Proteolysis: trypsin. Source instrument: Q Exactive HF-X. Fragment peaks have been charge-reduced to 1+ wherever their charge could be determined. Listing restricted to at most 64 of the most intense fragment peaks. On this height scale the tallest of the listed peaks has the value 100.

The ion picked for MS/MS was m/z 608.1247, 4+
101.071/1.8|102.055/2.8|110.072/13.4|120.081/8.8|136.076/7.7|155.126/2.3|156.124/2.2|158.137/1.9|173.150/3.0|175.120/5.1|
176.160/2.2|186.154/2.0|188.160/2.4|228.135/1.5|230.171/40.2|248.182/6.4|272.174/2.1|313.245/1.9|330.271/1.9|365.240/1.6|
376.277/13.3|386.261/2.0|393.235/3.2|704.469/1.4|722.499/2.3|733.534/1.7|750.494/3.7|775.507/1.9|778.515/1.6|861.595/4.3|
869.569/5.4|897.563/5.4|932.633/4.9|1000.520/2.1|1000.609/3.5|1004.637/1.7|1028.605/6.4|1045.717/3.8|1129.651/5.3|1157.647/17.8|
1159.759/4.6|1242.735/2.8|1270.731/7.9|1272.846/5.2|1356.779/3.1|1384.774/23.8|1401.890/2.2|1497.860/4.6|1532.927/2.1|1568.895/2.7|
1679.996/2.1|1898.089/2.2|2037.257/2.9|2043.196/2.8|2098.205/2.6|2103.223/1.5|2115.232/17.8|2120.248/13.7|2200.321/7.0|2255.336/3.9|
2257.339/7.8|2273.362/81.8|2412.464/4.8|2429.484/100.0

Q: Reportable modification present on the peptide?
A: Yes. Modification entry: a TMT 6/10/11-plex tag on the N-terminus, a TMT 6/10/11-plex tag on K2, a TMT 6/10/11-plex tag on K11 and a TMT 6/10/11-plex tag on K12.

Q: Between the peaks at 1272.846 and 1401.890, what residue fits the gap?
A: The difference is 129.044, which corresponds to glutamate (E), residue mass 129.043.

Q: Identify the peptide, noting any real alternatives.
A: (+229.16)-YK(+229.16)FMELNLAQK(+229.16)K(+229.16)
Probability: 0.99
Lower-ranked matches: none close

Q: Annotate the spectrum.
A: 376.277: y1; 733.534: y2; 861.595: y3; 932.633: y4; 1045.717: y5; 1159.759: y6; 1272.846: y7; 1401.890: y8; 1532.927: y9; 1679.996: y10; 2037.257: y11; 393.235: b1; 750.494: b2; 897.563: b3; 1028.605: b4; 1157.647: b5; 1270.731: b6; 1384.774: b7; 1497.860: b8; 1568.895: b9; 365.240: a1; 722.499: a2; 869.569: a3; 1000.609: a4; 1129.651: a5; 1242.735: a6; 1356.779: a7; 2429.484: parent; 101.071: immonium Q; 102.055: immonium E; 120.081: immonium F; 136.076: immonium Y; 230.171: cleaved tag

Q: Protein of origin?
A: Prefoldin subunit 3 (VBP1, P61758), residues 60 to 71.